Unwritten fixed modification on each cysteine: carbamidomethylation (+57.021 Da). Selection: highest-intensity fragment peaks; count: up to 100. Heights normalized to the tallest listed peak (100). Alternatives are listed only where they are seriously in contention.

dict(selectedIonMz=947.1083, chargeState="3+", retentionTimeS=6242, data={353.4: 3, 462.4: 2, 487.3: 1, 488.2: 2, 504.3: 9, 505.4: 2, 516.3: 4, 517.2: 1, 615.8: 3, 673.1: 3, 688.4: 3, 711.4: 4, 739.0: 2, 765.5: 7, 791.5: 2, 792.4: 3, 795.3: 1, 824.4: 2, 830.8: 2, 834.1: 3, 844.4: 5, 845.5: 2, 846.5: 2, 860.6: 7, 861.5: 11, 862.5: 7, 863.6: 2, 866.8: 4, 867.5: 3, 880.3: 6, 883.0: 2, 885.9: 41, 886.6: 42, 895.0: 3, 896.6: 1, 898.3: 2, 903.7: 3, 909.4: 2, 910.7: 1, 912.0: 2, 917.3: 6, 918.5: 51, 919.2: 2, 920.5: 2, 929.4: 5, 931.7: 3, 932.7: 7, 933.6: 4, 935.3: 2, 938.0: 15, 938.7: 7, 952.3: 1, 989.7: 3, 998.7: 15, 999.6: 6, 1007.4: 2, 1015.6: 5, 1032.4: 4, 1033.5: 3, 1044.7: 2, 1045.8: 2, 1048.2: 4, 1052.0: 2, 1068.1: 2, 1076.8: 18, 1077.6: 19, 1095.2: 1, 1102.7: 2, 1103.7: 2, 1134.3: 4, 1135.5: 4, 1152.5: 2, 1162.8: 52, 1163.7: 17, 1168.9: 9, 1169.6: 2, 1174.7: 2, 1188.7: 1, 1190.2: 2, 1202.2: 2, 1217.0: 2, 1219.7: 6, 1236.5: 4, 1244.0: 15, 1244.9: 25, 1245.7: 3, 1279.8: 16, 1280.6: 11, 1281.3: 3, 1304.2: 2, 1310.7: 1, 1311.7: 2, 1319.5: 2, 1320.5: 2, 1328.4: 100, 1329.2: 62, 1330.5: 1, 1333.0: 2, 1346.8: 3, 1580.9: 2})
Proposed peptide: SPPAYGDGVYTMAGQNRPNPFDISER
Chance of being right: 0.99
Explained intensity: 47%; Measured neutral mass: 2838.303 Da
Peaks accounted for: 504.3 -> y4, 615.8 -> y10^2, 765.5 -> y13^2, 998.7 -> y17^2, 1048.2 -> y18^2, 1076.8 -> y19^2, 1134.3 -> y20^2, 1162.8 -> y21^2, 1244.0 -> y22^2, 1279.8 -> y23^2, 1328.4 -> y24^2, 885.9 -> y24^3, 918.5 -> y25^3, 353.4 -> b4, 516.3 -> b5, 688.4 -> b7, 844.4 -> b9, 1168.9 -> b22^2, 505.4 -> y4+i, 517.2 -> b5+i

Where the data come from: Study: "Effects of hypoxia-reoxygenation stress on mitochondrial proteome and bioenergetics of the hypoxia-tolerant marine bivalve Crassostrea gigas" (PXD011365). Source organism: Magallana gigas. Sample conditions: material: gill mitochondria; extract: phosphoprotein-enriched mitochondrial proteins. The enzyme used for digestion was trypsin. These are CID spectra. The fragment scans are low resolution (about ±0.5 m/z).